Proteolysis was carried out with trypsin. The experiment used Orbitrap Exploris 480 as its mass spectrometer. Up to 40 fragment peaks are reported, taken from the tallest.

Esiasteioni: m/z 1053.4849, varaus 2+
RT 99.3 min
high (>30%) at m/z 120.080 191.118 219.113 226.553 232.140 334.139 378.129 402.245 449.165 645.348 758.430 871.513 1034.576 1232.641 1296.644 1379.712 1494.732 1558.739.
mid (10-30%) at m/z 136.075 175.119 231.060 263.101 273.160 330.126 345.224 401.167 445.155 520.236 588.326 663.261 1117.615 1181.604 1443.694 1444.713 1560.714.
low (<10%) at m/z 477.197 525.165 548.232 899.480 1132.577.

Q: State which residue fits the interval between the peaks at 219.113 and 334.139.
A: Between the peaks lies a gap of 115.026, matching aspartate (D), for which the residue mass is 115.027.

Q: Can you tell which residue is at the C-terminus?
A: It is arginine (R).

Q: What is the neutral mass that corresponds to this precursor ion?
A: With 1.00728 as the proton mass, (m/z − 1.00728) × 2 = 2104.955 Da.

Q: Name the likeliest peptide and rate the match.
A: AFDDVDFDM(+15.99)YILGWGIGR (very high, 99%)

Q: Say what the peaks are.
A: 120.080 = immonium F | 136.075 = immonium Y | 175.119 = y1 | 191.118 = a2 | 219.113 = b2 | 231.060 = int. DD | 232.140 = y2 | 263.101 = int. FD | 330.126 = int. DDV | 334.139 = b3 | 345.224 = y3 | 378.129 = int. FDD | 402.245 = y4 | 445.155 = int. DDVD | 449.165 = b4 | 477.197 = int. FDDV | 520.236 = a5 | 525.165 = int. DFDM(+15.99) | 548.232 = b5 | 588.326 = y5 | 645.348 = y6 | 663.261 = b6 | 758.430 = y7 | 871.513 = y8 | 1034.576 = y9 | 1117.615 = y10-CH4SO | 1181.604 = y10 | 1232.641 = y11-CH4SO | 1296.644 = y11 | 1379.712 = y12-CH4SO | 1443.694 = y12 | 1494.732 = y13-CH4SO | 1558.739 = y13

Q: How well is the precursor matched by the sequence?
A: From the calculated m/z, 1053.4855, an error of -0.6 ppm follows.

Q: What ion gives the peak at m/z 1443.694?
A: That peak, m/z 1443.694, is y12: the last 12 residues (FDMYILGWGIGR), charge 1+.

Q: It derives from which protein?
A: ABC-type dipeptide transport system, periplasmic component (Ferpe_1462, H9UDD8), residues 484 to 501.

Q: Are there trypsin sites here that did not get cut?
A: Zero.